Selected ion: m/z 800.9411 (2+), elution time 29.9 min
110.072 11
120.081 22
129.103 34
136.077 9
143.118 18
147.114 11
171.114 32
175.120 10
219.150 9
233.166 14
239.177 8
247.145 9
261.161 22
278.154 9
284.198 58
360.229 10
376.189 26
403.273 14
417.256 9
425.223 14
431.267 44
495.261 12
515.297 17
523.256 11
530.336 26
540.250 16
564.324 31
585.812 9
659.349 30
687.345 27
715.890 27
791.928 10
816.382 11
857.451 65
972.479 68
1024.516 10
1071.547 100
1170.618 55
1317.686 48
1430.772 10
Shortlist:
  AVIFVVDGLGDRPDK	99%
Formula: C72H117N19O22
Precursor mass error: +3.5 ppm
Share of listed intensity explained: 80%
Protein match: 2,3-bisphosphoglycerate-independent phosphoglycerate mutase (apgM, Q6LXB3)
Position in protein: 3-17
Order taken from the database: A1-V2, G8-L9, G10-D11, R12-D14
Peak labels: y(1) = 147.114, y(4) = 515.297, y(6) = 687.345, y(8) = 857.451, y(9) = 972.479, y(10) = 1071.547, y(11) = 1170.618, y(11)^2 = 585.812, y(12) = 1317.686, y(12)^2 = 659.349, y(13) = 1430.772, y(13)^2 = 715.890, b(2) = 171.114, b(3) = 284.198, b(4) = 431.267, b(5) = 530.336, y(1)-H2O = 129.103, a(2) = 143.118, a(4) = 403.273, int. FV-CO = 219.150, int. IF-CO = 233.166, int. FV = 247.145, int. IF = 261.161, int. VIF = 360.229, Imm-F = 120.081

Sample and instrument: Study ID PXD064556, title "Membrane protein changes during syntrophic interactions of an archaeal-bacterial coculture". The study's record names Nitratidesulfovibrio vulgaris str. Hildenborough and Methanococcus maripaludis S2. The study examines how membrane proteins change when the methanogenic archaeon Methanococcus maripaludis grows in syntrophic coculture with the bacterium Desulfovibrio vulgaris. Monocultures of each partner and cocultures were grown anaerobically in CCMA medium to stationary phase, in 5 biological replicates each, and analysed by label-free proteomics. Sample details: material: whole cells; medium: CCMA medium, anaerobic, 37 °C; time: stationary phase. Proteolysis was carried out with trypsin. Fragmentation by HCD; spectra measured on Orbitrap Exploris 480.